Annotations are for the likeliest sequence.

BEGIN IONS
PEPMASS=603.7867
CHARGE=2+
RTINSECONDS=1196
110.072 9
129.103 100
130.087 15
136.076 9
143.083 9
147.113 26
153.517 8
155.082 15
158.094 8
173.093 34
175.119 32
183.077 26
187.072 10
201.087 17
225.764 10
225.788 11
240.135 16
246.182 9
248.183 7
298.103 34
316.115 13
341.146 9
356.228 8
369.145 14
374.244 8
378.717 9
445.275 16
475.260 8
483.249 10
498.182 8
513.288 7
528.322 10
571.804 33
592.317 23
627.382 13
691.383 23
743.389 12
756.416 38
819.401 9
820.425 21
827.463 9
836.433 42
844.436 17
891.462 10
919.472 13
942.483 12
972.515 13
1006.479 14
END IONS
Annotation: 147.113 (y(1)), 246.182 (y(2)), 374.244 (y(3)), 445.275 (y(4)), 592.317 (y(5)), 691.383 (y(6)), 820.425 (y(7)), 891.462 (y(8)), 1006.479 (y(9)), 201.087 (b(2)), 316.115 (b(3)), 129.103 (y(1)-H2O), 130.087 (y(1)-NH3), 356.228 (y(3)-H2O), 627.382 (y(6)-CH4SO), 827.463 (y(8)-CH4SO), 183.077 (b(2)-H2O), 298.103 (b(3)-H2O), 369.145 (b(4)-H2O), 498.182 (b(5)-H2O), 173.093 (a(2))
Top hit: EADAEVM(+15.99)AQVK
Certainty: confident
Modifications: oxidation on M7 | Mass error: -0.8 ppm | Cleavages seen: 9 of 10 | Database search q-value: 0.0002 | Order taken from the database: E1-A2

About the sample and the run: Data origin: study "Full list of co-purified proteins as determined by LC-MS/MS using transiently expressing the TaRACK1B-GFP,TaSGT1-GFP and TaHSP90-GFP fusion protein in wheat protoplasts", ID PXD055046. The sample was obtained from Triticum aestivum. Protoplasts harvested 16 h after transfection, lysed, immunoprecipitated on beads, glycine elution; SDS lysis, overnight trypsin digestion, C18 desalting; nanoLC (Easy nLC) Q Exactive LC-MS/MS, data-dependent acquisition. The sample: material: protoplasts; genotype: transient expression of TaSGT1-GFP; treatment: bait TaSGT1-GFP; time: 16 h after transfection; extract: immunoprecipitation eluate. Digestion was done with trypsin. The method of fragmentation was HCD.